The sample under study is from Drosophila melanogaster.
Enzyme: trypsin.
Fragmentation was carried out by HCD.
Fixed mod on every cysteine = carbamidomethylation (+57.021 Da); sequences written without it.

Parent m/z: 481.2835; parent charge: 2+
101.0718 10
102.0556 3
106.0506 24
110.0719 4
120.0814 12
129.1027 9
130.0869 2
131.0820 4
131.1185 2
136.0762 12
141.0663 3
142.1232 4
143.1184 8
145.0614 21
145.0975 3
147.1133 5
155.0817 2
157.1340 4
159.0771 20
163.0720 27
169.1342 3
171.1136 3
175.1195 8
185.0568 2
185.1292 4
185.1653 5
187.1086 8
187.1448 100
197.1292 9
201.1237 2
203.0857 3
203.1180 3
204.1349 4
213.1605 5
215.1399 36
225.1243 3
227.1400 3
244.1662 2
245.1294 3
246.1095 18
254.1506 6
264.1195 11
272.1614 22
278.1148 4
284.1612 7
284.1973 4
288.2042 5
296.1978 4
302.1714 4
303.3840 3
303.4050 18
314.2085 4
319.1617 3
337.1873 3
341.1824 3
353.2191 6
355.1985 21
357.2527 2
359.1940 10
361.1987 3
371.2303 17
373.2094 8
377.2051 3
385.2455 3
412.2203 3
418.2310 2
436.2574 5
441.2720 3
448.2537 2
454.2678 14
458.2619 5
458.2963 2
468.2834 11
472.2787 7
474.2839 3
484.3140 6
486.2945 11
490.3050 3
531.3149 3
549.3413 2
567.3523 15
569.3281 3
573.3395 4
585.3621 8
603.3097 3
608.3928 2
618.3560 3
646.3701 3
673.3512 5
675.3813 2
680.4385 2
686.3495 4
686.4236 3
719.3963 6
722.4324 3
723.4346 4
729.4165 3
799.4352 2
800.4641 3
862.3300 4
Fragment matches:
y1+: 106.0506
int SA-CO: 131.0820
int SA-H2O: 141.0663
y2-H2O+: 145.0614
int AI-CO: 157.1340
int SA: 159.0771
y2+: 163.0720
int AI: 185.1292
int IV-CO: 185.1653
a2+: 187.1448
b2-H2O+: 197.1292
int IS: 201.1237
int IV: 213.1605
b2+: 215.1399
y3-H2O+: 246.1095
int ISA-H2O: 254.1506
y3+: 264.1195
int ISA: 272.1614
b3-H2O+: 284.1612
int AIV: 284.1973
int VLT-H2O: 296.1978
b3+: 302.1714
int VLT: 314.2085
b4-H2O+: 355.1985
y4-H2O+: 359.1940
int SAIV: 371.2303
b4+: 373.2094
y4+: 377.2051
int ISAI: 385.2455
y5-H2O+: 458.2619
a5+: 458.2963
b5-H2O+: 468.2834
parent-H2O++: 472.2787
b5+: 486.2945
b6-H2O+: 567.3523
b6+: 585.3621
b7-H2O+: 680.4385
y8-H2O+: 729.4165
Likeliest peptide: TISAIVLTGS [99%]
Calculated mass: 960.5492 Da
Precursor error: +3.4 ppm
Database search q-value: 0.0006
Species: Drosophila melanogaster
Stretches of unproven order: T1-I2